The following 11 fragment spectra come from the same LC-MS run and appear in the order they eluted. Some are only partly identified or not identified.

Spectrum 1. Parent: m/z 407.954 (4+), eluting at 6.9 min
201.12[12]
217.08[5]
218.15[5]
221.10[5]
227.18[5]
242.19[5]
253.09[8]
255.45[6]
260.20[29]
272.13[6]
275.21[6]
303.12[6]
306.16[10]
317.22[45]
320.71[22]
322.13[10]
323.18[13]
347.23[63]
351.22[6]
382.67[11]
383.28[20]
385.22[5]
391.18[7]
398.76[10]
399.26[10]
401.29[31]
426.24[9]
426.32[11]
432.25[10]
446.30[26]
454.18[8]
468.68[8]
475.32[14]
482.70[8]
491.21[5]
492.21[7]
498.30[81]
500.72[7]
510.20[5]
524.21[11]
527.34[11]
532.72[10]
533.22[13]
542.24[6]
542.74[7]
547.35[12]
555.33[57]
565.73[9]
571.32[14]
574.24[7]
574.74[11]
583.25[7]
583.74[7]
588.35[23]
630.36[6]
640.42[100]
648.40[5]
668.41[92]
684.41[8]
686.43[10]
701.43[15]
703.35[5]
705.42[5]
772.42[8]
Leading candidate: KGHMAM[Oxidation]HDGTTVSLK [tentative, 60%] / KGHM[Oxidation]AMHDGTTVSLK [tentative, 40%]
Too few site-determining ions to place the modification firmly.
Species: Galleria mellonella | Precursor neutral mass: 1627.787 Da
Labelled peaks for the leading candidate:
201.12[12] "?"
217.08[5] "?"
218.15[5] "?"
221.10[5] "?"
227.18[5] "?"
242.19[5] "y2-H2O"
253.09[8] "?"
255.45[6] "?"
260.20[29] "y2"
272.13[6] "?"
275.21[6] "?"
303.12[6] "?"
306.16[10] "b3-NH3"
317.22[45] "?"
320.71[22] "?"
322.13[10] "?"
323.18[13] "b3"
347.23[63] "y3"
351.22[6] "?"
382.67[11] "?"
383.28[20] "?"
385.22[5] "?"
391.18[7] "?"
398.76[10] "?"
399.26[10] "?"
401.29[31] "?"
426.24[9] "?"
426.32[11] "?"
432.25[10] "?"
446.30[26] "y4"
454.18[8] "b8-NH3++"
468.68[8] "?"
475.32[14] "?"
482.70[8] "b9-NH3++"
491.21[5] "b9++"
492.21[7] "?"
498.30[81] "?"
500.72[7] "?"
510.20[5] "?"
524.21[11] "?"
527.34[11] "?"
532.72[10] "b10-H2O++"
533.22[13] "b10-NH3++"
542.24[6] "?"
542.74[7] "?"
547.35[12] "y5"
555.33[57] "?"
565.73[9] "?"
571.32[14] "?"
574.24[7] "?"
574.74[11] "?"
583.25[7] "b11-H2O++"
583.74[7] "b11-NH3++"
588.35[23] "?"
630.36[6] "?"
640.42[100] "?"
648.40[5] "y6"
668.41[92] "?"
684.41[8] "?"
686.43[10] "?"
701.43[15] "?"
703.35[5] "?"
705.42[5] "y7"
772.42[8] "?"

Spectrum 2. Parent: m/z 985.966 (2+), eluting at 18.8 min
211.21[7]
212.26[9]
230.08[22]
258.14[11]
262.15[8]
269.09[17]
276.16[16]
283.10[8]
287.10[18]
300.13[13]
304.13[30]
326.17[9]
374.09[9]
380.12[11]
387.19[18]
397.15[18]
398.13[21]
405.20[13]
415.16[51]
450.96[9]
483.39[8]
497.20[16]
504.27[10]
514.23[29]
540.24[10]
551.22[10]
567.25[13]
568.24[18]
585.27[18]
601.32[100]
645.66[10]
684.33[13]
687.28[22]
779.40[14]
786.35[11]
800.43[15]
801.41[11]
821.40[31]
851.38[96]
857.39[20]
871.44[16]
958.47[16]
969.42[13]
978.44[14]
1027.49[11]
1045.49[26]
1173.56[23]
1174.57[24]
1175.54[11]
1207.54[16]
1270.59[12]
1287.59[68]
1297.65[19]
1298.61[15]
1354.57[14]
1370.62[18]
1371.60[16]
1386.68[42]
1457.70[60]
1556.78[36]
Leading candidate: DNGQVAVNGASHGYPVEEK [firm, 99%]
Theoretical neutral mass: 1969.9130 Da | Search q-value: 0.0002 | Species: Galleria mellonella | Precursor neutral mass: 1969.917 Da | Residues the ladder does not order: D1-N2, G9-A10, E18-K19
Labelled peaks:
211.21[7] "?"
212.26[9] "?"
230.08[22] "b2"
258.14[11] "y2-H2O"
262.15[8] "?"
269.09[17] "b3-H2O"
276.16[16] "y2"
283.10[8] "?"
287.10[18] "b3"
300.13[13] "int(NGQ)"
304.13[30] "?"
326.17[9] "int(PVE)"
374.09[9] "?"
380.12[11] "?"
387.19[18] "y3-H2O"
397.15[18] "b4-H2O"
398.13[21] "b4-NH3"
405.20[13] "y3"
415.16[51] "b4"
450.96[9] "?"
483.39[8] "?"
497.20[16] "b5-NH3"
504.27[10] "y4"
514.23[29] "b5"
540.24[10] "?"
551.22[10] "?"
567.25[13] "b6-H2O"
568.24[18] "b6-NH3"
585.27[18] "b6"
601.32[100] "y5"
645.66[10] "?"
684.33[13] "b7"
687.28[22] "?"
779.40[14] "?"
786.35[11] "?"
800.43[15] "?"
801.41[11] "?"
821.40[31] "y7"
851.38[96] "?"
857.39[20] "?"
871.44[16] "y17++"
958.47[16] "y8"
969.42[13] "?"
978.44[14] "?"
1027.49[11] "y9-H2O"
1045.49[26] "y9"
1173.56[23] "y11"
1174.57[24] "y11 isotope"
1175.54[11] "?"
1207.54[16] "b13"
1270.59[12] "y12-NH3"
1287.59[68] "y12"
1297.65[19] "?"
1298.61[15] "?"
1354.57[14] "?"
1370.62[18] "b14"
1371.60[16] "?"
1386.68[42] "y13"
1457.70[60] "y14"
1556.78[36] "y15"

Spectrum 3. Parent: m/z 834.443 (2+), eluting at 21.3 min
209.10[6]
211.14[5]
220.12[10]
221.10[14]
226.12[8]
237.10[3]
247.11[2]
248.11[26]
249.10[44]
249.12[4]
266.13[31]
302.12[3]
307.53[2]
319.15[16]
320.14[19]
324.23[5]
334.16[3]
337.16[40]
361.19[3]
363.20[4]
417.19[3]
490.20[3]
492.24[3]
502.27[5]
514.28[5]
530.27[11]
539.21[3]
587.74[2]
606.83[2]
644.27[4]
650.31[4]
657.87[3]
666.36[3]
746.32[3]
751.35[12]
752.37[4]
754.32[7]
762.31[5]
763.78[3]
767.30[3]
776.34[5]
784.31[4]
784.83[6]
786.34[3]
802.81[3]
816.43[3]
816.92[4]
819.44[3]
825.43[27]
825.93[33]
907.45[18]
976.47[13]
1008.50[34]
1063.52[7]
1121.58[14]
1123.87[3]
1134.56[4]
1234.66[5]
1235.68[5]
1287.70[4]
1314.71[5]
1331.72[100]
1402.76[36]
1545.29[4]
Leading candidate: QHAPLLTGVTSAETSR [firm, 99%]
Theoretical neutral mass: 1666.8638 Da | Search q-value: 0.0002 | Species: Galleria mellonella | Precursor neutral mass: 1666.871 Da | Residues the ladder does not order: Q1-H2, G8-V9, S11-A12, T14-R16
Labelled peaks:
209.10[6] "int(HA)"
211.14[5] "int(PL)"
220.12[10] "?"
221.10[14] "?"
226.12[8] "?"
237.10[3] "?"
247.11[2] "?"
248.11[26] "b2-H2O"
249.10[44] "b2-NH3"
249.12[4] "?"
266.13[31] "b2"
302.12[3] "?"
307.53[2] "?"
319.15[16] "b3-H2O"
320.14[19] "b3-NH3"
324.23[5] "int(PLL)"
334.16[3] "?"
337.16[40] "b3"
361.19[3] "?"
363.20[4] "y3"
417.19[3] "b4-NH3"
490.20[3] "?"
492.24[3] "y4"
502.27[5] "?"
514.28[5] "?"
530.27[11] "b5-NH3"
539.21[3] "?"
587.74[2] "?"
606.83[2] "?"
644.27[4] "?"
650.31[4] "y6"
657.87[3] "?"
666.36[3] "y13++"
746.32[3] "?"
751.35[12] "y7"
752.37[4] "?"
754.32[7] "?"
762.31[5] "?"
763.78[3] "?"
767.30[3] "?"
776.34[5] "?"
784.31[4] "?"
784.83[6] "?"
786.34[3] "?"
802.81[3] "?"
816.43[3] "?"
816.92[4] "?"
819.44[3] "?"
825.43[27] "prec-H2O++"
825.93[33] "prec-NH3++"
907.45[18] "y9"
976.47[13] "?"
1008.50[34] "y10"
1063.52[7] "?"
1121.58[14] "y11"
1123.87[3] "?"
1134.56[4] "?"
1234.66[5] "y12"
1235.68[5] "y12 isotope"
1287.70[4] "?"
1314.71[5] "?"
1331.72[100] "y13"
1402.76[36] "y14"
1545.29[4] "?"

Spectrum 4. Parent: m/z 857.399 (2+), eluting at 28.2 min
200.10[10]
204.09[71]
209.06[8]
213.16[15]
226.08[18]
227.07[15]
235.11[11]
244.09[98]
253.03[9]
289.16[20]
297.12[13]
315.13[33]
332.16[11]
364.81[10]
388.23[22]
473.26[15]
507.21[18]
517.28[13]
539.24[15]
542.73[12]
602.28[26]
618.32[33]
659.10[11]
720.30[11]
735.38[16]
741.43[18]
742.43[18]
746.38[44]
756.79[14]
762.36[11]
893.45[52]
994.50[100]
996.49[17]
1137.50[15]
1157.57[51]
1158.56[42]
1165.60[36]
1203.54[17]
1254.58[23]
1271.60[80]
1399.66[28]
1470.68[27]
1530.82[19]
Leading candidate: DQAQNYTFQTEVNR [firm, 99%]
Theoretical neutral mass: 1712.7754 Da | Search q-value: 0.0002 | Species: Galleria mellonella | Precursor neutral mass: 1712.783 Da | Residues the ladder does not order: D1-Q2, N5-Y6, N13-R14
Labelled peaks:
200.10[10] "int(QA)"
204.09[71] "?"
209.06[8] "?"
213.16[15] "?"
226.08[18] "b2-H2O"
227.07[15] "b2-NH3"
235.11[11] "?"
244.09[98] "b2"
253.03[9] "?"
289.16[20] "y2"
297.12[13] "b3-H2O"
315.13[33] "b3"
332.16[11] "?"
364.81[10] "?"
388.23[22] "y3"
473.26[15] "?"
507.21[18] "?"
517.28[13] "y4"
539.24[15] "?"
542.73[12] "?"
602.28[26] "?"
618.32[33] "y5"
659.10[11] "?"
720.30[11] "b6"
735.38[16] "?"
741.43[18] "?"
742.43[18] "?"
746.38[44] "y6"
756.79[14] "?"
762.36[11] "?"
893.45[52] "y7"
994.50[100] "y8"
996.49[17] "?"
1137.50[15] "?"
1157.57[51] "?"
1158.56[42] "?"
1165.60[36] "?"
1203.54[17] "?"
1254.58[23] "y10-NH3"
1271.60[80] "y10"
1399.66[28] "y11"
1470.68[27] "?"
1530.82[19] "?"

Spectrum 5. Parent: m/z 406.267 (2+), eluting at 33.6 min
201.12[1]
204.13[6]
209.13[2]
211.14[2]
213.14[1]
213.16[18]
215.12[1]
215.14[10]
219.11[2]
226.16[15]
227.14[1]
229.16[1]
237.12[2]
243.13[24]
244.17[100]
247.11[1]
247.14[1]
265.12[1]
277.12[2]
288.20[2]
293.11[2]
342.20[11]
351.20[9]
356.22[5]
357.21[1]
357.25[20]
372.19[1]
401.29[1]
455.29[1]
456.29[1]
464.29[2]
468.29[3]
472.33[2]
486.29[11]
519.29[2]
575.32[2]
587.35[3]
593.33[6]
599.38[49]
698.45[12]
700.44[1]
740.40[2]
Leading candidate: LVIELPK [good, 90%]
Theoretical neutral mass: 810.5215 Da | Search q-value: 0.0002 | Precursor neutral mass: 810.519 Da | Residues the ladder does not order: P6-K7
Labelled peaks:
201.12[1] "?"
204.13[6] "?"
209.13[2] "?"
211.14[2] "int(LP)"
213.14[1] "?"
213.16[18] "b2"
215.12[1] "?"
215.14[10] "int(IE-CO)"
219.11[2] "?"
226.16[15] "y2-H2O"
227.14[1] "y2-NH3"
229.16[1] "?"
237.12[2] "?"
243.13[24] "int(IE)"
244.17[100] "y2"
247.11[1] "?"
247.14[1] "?"
265.12[1] "?"
277.12[2] "?"
288.20[2] "?"
293.11[2] "?"
342.20[11] "int(VIE)"
351.20[9] "?"
356.22[5] "int(IEL)"
357.21[1] "?"
357.25[20] "y3"
372.19[1] "?"
401.29[1] "?"
455.29[1] "b4"
456.29[1] "?"
464.29[2] "?"
468.29[3] "y4-H2O"
472.33[2] "?"
486.29[11] "y4"
519.29[2] "?"
575.32[2] "?"
587.35[3] "?"
593.33[6] "?"
599.38[49] "y5"
698.45[12] "y6"
700.44[1] "?"
740.40[2] "?"

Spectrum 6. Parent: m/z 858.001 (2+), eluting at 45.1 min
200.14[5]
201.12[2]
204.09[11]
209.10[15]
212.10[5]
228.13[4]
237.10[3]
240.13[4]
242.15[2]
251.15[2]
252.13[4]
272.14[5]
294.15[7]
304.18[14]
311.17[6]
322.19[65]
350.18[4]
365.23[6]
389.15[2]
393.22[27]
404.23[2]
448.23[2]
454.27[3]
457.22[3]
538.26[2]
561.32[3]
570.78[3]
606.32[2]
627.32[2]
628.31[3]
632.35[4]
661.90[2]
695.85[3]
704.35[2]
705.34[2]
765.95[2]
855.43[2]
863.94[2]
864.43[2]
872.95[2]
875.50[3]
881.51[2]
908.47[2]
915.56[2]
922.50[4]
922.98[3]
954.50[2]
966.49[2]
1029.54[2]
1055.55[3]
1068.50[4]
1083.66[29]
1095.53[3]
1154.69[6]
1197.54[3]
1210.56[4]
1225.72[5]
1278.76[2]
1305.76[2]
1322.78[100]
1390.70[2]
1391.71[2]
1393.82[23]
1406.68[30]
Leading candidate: ALHAPAAPATLALLAGTR [good, 90%]
Theoretical neutral mass: 1713.9890 Da | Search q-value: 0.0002 | Species: Galleria mellonella | Precursor neutral mass: 1713.987 Da | Residues the ladder does not order: A1-L2, P8-A9, T10-L14, A15-R18
Labelled peaks:
200.14[5] "?"
201.12[2] "?"
204.09[11] "?"
209.10[15] "int(HA)"
212.10[5] "?"
228.13[4] "?"
237.10[3] "?"
240.13[4] "int(APA)"
242.15[2] "int(LAG)"
251.15[2] "int(LH)"
252.13[4] "?"
272.14[5] "?"
294.15[7] "?"
304.18[14] "b3-H2O"
311.17[6] "int(APAA)"
322.19[65] "b3"
350.18[4] "?"
365.23[6] "a4"
389.15[2] "?"
393.22[27] "b4"
404.23[2] "y4"
448.23[2] "?"
454.27[3] "int(PATLA)"
457.22[3] "?"
538.26[2] "?"
561.32[3] "b6"
570.78[3] "?"
606.32[2] "?"
627.32[2] "?"
628.31[3] "?"
632.35[4] "b7"
661.90[2] "y14++"
695.85[3] "?"
704.35[2] "?"
705.34[2] "?"
765.95[2] "y16++"
855.43[2] "?"
863.94[2] "?"
864.43[2] "?"
872.95[2] "?"
875.50[3] "?"
881.51[2] "?"
908.47[2] "?"
915.56[2] "y9"
922.50[4] "?"
922.98[3] "?"
954.50[2] "?"
966.49[2] "?"
1029.54[2] "?"
1055.55[3] "?"
1068.50[4] "?"
1083.66[29] "y11"
1095.53[3] "?"
1154.69[6] "y12"
1197.54[3] "?"
1210.56[4] "?"
1225.72[5] "y13"
1278.76[2] "?"
1305.76[2] "y14-NH3"
1322.78[100] "y14"
1390.70[2] "?"
1391.71[2] "?"
1393.82[23] "y15"
1406.68[30] "?"

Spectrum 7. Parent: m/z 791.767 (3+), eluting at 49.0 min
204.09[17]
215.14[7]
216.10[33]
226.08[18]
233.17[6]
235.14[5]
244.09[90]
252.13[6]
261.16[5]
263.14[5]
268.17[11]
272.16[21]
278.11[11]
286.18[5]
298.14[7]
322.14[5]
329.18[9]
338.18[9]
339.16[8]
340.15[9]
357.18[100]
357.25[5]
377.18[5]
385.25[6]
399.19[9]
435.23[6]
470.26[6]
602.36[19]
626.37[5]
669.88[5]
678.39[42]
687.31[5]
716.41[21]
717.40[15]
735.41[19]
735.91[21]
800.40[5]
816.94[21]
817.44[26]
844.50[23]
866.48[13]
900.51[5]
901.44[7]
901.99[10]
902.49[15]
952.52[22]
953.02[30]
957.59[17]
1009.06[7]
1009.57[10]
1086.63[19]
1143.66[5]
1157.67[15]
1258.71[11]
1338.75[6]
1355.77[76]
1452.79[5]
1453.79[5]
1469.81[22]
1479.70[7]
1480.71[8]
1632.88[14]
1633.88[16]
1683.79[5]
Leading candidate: NELITAVYNPTAEIKNSQVLR [firm, 99%]
Theoretical neutral mass: 2372.2700 Da | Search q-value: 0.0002 | Species: Galleria mellonella | Precursor neutral mass: 2372.279 Da | Residues the ladder does not order: N1-E2, S17-R21
Labelled peaks:
204.09[17] "?"
215.14[7] "int(IT)"
216.10[33] "a2"
226.08[18] "b2-H2O"
233.17[6] "?"
235.14[5] "int(VY-CO)"
244.09[90] "b2"
252.13[6] "?"
261.16[5] "?"
263.14[5] "int(VY)"
268.17[11] "int(ITA-H2O)"
272.16[21] "int(TAV)"
278.11[11] "int(YN)"
286.18[5] "int(ITA)"
298.14[7] "?"
322.14[5] "?"
329.18[9] "a3"
338.18[9] "?"
339.16[8] "b3-H2O"
340.15[9] "b3-NH3"
357.18[100] "b3"
357.25[5] "?"
377.18[5] "int(VYN)"
385.25[6] "int(ITAV)"
399.19[9] "int(PTAE)"
435.23[6] "int(TAVY)"
470.26[6] "b4"
602.36[19] "y5"
626.37[5] "?"
669.88[5] "y12-NH3++"
678.39[42] "y12++"
687.31[5] "?"
716.41[21] "y6"
717.40[15] "?"
735.41[19] "y13++"
735.91[21] "y13++ isotope"
800.40[5] "?"
816.94[21] "y14++"
817.44[26] "y14++ isotope"
844.50[23] "y7"
866.48[13] "y15++"
900.51[5] "?"
901.44[7] "?"
901.99[10] "y16++"
902.49[15] "y16++ isotope"
952.52[22] "y17++"
953.02[30] "y17++ isotope"
957.59[17] "y8"
1009.06[7] "y18++"
1009.57[10] "y18++ isotope"
1086.63[19] "y9"
1143.66[5] "?"
1157.67[15] "y10"
1258.71[11] "y11"
1338.75[6] "y12-NH3"
1355.77[76] "y12"
1452.79[5] "y13-NH3"
1453.79[5] "y13-NH3 isotope"
1469.81[22] "y13"
1479.70[7] "?"
1480.71[8] "?"
1632.88[14] "y14"
1633.88[16] "y14 isotope"
1683.79[5] "?"

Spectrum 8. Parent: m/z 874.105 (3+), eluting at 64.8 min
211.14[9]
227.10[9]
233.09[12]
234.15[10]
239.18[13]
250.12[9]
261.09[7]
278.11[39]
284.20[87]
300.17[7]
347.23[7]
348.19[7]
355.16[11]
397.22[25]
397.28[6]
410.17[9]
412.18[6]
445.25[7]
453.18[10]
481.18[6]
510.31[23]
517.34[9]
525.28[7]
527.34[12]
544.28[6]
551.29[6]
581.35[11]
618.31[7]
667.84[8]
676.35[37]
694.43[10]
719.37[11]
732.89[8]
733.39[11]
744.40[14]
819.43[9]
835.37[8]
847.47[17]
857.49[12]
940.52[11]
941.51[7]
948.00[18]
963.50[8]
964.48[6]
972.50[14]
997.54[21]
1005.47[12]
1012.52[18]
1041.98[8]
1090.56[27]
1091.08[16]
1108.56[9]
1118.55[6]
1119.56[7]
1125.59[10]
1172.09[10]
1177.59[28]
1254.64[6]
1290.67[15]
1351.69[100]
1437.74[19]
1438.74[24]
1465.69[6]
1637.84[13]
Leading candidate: YNYGVEGTVSIFLSGADKQETSVR [good, 90%]
Theoretical neutral mass: 2619.2817 Da | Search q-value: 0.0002 | Species: Galleria mellonella | Precursor neutral mass: 2619.293 Da | Residues the ladder does not order: Y1-N2, Y3-V5, G7-V9, S10-I11, G15-D17, Q19-R24
Labelled peaks:
211.14[9] "?"
227.10[9] "?"
233.09[12] "?"
234.15[10] "?"
239.18[13] "?"
250.12[9] "a2"
261.09[7] "b2-NH3"
278.11[39] "b2"
284.20[87] "?"
300.17[7] "?"
347.23[7] "?"
348.19[7] "int(SIF)"
355.16[11] "?"
397.22[25] "?"
397.28[6] "?"
410.17[9] "?"
412.18[6] "?"
445.25[7] "y4-NH3"
453.18[10] "?"
481.18[6] "b4-NH3"
510.31[23] "?"
517.34[9] "?"
525.28[7] "?"
527.34[12] "?"
544.28[6] "?"
551.29[6] "?"
581.35[11] "?"
618.31[7] "?"
667.84[8] "?"
676.35[37] "?"
694.43[10] "?"
719.37[11] "y6"
732.89[8] "?"
733.39[11] "?"
744.40[14] "?"
819.43[9] "y15++"
835.37[8] "?"
847.47[17] "y7"
857.49[12] "?"
940.52[11] "?"
941.51[7] "?"
948.00[18] "y18++"
963.50[8] "?"
964.48[6] "?"
972.50[14] "?"
997.54[21] "?"
1005.47[12] "?"
1012.52[18] "y19++"
1041.98[8] "?"
1090.56[27] "y10"
1091.08[16] "?"
1108.56[9] "?"
1118.55[6] "?"
1119.56[7] "?"
1125.59[10] "?"
1172.09[10] "y22++"
1177.59[28] "y11"
1254.64[6] "?"
1290.67[15] "y12"
1351.69[100] "?"
1437.74[19] "y13"
1438.74[24] "y13 isotope"
1465.69[6] "?"
1637.84[13] "y15"
Further peaks fit a co-eluting peptide: GLIIPEQGPYYGILSK/2 at m/z 874.49, with 234.15 y2 | 284.20 b3 | 347.23 y3 | 517.34 y5 | 940.52 y8 | 997.54 y9 | 1125.59 y10 | 1254.64 y11 | 1351.69 y12

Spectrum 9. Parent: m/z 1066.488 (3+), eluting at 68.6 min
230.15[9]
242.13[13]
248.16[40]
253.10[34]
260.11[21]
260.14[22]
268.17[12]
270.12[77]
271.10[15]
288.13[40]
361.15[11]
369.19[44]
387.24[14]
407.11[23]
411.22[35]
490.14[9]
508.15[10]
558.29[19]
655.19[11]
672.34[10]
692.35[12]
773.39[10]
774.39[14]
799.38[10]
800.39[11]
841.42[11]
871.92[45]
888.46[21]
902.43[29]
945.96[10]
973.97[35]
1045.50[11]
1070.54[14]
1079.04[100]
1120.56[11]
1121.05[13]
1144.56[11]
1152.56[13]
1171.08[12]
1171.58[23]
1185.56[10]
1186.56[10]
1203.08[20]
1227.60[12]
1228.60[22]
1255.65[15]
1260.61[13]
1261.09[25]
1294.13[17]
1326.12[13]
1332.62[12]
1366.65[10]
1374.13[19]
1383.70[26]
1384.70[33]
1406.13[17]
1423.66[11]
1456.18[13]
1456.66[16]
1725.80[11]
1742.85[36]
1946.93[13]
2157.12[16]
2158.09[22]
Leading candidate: WTVC[Carbamidomethyl]MDTM[Oxidation]PLGFPFDRPIDETNFYTK [firm, 98%]
Theoretical neutral mass: 3196.4344 Da | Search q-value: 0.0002 | Precursor neutral mass: 3196.442 Da | Residues the ladder does not order: W1-T2, M5-D6, P9-L10, G11-F12, P13-D15, P17-D19, T25-K26
Labelled peaks:
230.15[9] "y2-H2O"
242.13[13] "?"
248.16[40] "y2"
253.10[34] "?"
260.11[21] "int(VC[Carbamidomethyl])"
260.14[22] "a2"
268.17[12] "int(PLG)"
270.12[77] "b2-H2O"
271.10[15] "?"
288.13[40] "b2"
361.15[11] "int(TVC[Carbamidomethyl])"
369.19[44] "b3-H2O"
387.24[14] "?"
407.11[23] "int(C[Carbamidomethyl]MD)"
411.22[35] "y3"
490.14[9] "?"
508.15[10] "int(C[Carbamidomethyl]MDT)"
558.29[19] "y4"
655.19[11] "?"
672.34[10] "y5"
692.35[12] "y11++"
773.39[10] "y6"
774.39[14] "?"
799.38[10] "?"
800.39[11] "?"
841.42[11] "?"
871.92[45] "y14++"
888.46[21] "?"
902.43[29] "y7"
945.96[10] "?"
973.97[35] "y16++"
1045.50[11] "?"
1070.54[14] "?"
1079.04[100] "y18++"
1120.56[11] "y19-CH4SO++"
1121.05[13] "?"
1144.56[11] "?"
1152.56[13] "y19++"
1171.08[12] "y20-CH4SO++"
1171.58[23] "y20-CH4SO++ isotope"
1185.56[10] "?"
1186.56[10] "?"
1203.08[20] "y20++"
1227.60[12] "y10"
1228.60[22] "?"
1255.65[15] "?"
1260.61[13] "?"
1261.09[25] "?"
1294.13[17] "?"
1326.12[13] "y22++"
1332.62[12] "?"
1366.65[10] "?"
1374.13[19] "y23-CH4SO++"
1383.70[26] "y11"
1384.70[33] "y11 isotope"
1406.13[17] "y23++"
1423.66[11] "?"
1456.18[13] "?"
1456.66[16] "?"
1725.80[11] "y14-NH3"
1742.85[36] "y14"
1946.93[13] "y16"
2157.12[16] "?"
2158.09[22] "?"

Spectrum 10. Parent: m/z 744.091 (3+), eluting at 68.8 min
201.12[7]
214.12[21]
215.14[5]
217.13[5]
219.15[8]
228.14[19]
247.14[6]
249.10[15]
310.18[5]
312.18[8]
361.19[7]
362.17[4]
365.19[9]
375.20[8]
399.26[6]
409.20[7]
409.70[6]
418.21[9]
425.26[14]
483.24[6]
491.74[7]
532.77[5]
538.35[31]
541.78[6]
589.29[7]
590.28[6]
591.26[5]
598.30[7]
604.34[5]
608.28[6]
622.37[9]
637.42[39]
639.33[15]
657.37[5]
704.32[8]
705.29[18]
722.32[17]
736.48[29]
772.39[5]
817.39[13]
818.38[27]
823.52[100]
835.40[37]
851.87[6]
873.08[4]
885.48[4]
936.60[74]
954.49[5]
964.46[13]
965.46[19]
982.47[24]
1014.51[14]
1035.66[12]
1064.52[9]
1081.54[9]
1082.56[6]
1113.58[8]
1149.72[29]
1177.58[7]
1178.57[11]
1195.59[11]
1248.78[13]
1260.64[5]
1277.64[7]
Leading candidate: QHVNENLFVNVLSVVILHR [firm, 99%]
Theoretical neutral mass: 2229.2382 Da | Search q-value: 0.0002 | Precursor neutral mass: 2229.251 Da | Residues the ladder does not order: Q1-V3, N4-E5, H18-R19
Labelled peaks:
201.12[7] "int(LS)"
214.12[21] "int(VN)"
215.14[5] "?"
217.13[5] "?"
219.15[8] "int(FV-CO)"
228.14[19] "int(NL)"
247.14[6] "int(FV)"
249.10[15] "b2-NH3"
310.18[5] "?"
312.18[8] "y2"
361.19[7] "int(FVN)"
362.17[4] "?"
365.19[9] "b3"
375.20[8] "int(NLF)"
399.26[6] "int(VLSV)"
409.20[7] "b7-H2O++"
409.70[6] "b7-NH3++"
418.21[9] "b7++"
425.26[14] "y3"
483.24[6] "b8-NH3++"
491.74[7] "b8++"
532.77[5] "b9-NH3++"
538.35[31] "y4"
541.78[6] "?"
589.29[7] "b10-H2O++"
590.28[6] "?"
591.26[5] "b5-NH3"
598.30[7] "b10++"
604.34[5] "?"
608.28[6] "b5"
622.37[9] "?"
637.42[39] "y5"
639.33[15] "b11-NH3++"
657.37[5] "?"
704.32[8] "b6-H2O"
705.29[18] "b6-NH3"
722.32[17] "b6"
736.48[29] "y6"
772.39[5] "?"
817.39[13] "b7-H2O"
818.38[27] "b7-NH3"
823.52[100] "y7"
835.40[37] "b7"
851.87[6] "?"
873.08[4] "?"
885.48[4] "?"
936.60[74] "y8"
954.49[5] "?"
964.46[13] "b8-H2O"
965.46[19] "b8-NH3"
982.47[24] "b8"
1014.51[14] "?"
1035.66[12] "y9"
1064.52[9] "b9-NH3"
1081.54[9] "b9"
1082.56[6] "?"
1113.58[8] "?"
1149.72[29] "y10"
1177.58[7] "b10-H2O"
1178.57[11] "b10-NH3"
1195.59[11] "b10"
1248.78[13] "y11"
1260.64[5] "?"
1277.64[7] "b11-NH3"

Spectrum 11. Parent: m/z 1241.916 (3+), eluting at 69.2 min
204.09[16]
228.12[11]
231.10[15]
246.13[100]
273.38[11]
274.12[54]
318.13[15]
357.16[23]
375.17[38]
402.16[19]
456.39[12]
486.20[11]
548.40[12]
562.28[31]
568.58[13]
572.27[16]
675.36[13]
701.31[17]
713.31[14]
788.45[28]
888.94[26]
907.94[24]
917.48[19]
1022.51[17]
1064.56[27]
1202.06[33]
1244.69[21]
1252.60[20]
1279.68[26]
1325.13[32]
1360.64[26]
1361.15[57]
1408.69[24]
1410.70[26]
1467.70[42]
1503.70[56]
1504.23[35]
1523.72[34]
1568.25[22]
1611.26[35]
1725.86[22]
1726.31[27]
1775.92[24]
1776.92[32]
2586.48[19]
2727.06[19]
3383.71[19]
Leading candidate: C[Carbamidomethyl]LTESQADVAFVSSADLDKYDESQFELLC[Carbamidomethyl]LNR [good, 90%]
Theoretical neutral mass: 3722.7080 Da | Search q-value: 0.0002 | Species: Galleria mellonella | Precursor neutral mass: 3722.726 Da | Residues the ladder does not order: C1-L2, E4-A7, D8-V9, F11-V12, S13-D18, K19-Y20, E22-Q24, C29-R32
Labelled peaks:
204.09[16] "?"
228.12[11] "?"
231.10[15] "int(TE)"
246.13[100] "a2"
273.38[11] "?"
274.12[54] "b2"
318.13[15] "int(TES)"
357.16[23] "b3-H2O"
375.17[38] "b3"
402.16[19] "int(SQAD)"
456.39[12] "?"
486.20[11] "b4-H2O"
548.40[12] "?"
562.28[31] "y4"
568.58[13] "?"
572.27[16] "?"
675.36[13] "y5"
701.31[17] "?"
713.31[14] "?"
788.45[28] "y6"
888.94[26] "?"
907.94[24] "y14++"
917.48[19] "y7"
1022.51[17] "?"
1064.56[27] "y8"
1202.06[33] "y20++"
1244.69[21] "?"
1252.60[20] "?"
1279.68[26] "?"
1325.13[32] "y22++"
1360.64[26] "y23++"
1361.15[57] "y23++ isotope"
1408.69[24] "y11"
1410.70[26] "?"
1467.70[42] "y25++"
1503.70[56] "?"
1504.23[35] "?"
1523.72[34] "y12"
1568.25[22] "?"
1611.26[35] "?"
1725.86[22] "?"
1726.31[27] "?"
1775.92[24] "?"
1776.92[32] "?"
2586.48[19] "?"
2727.06[19] "?"
3383.71[19] "?"

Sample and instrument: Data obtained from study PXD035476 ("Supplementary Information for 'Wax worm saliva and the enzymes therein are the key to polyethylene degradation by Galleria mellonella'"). Organism: Galleria mellonella. Recorded for this sample: material: saliva; time: larva; medium: beeswax. Proteins were proteolysed with trypsin. Mass spectrometer used: Q Exactive HF.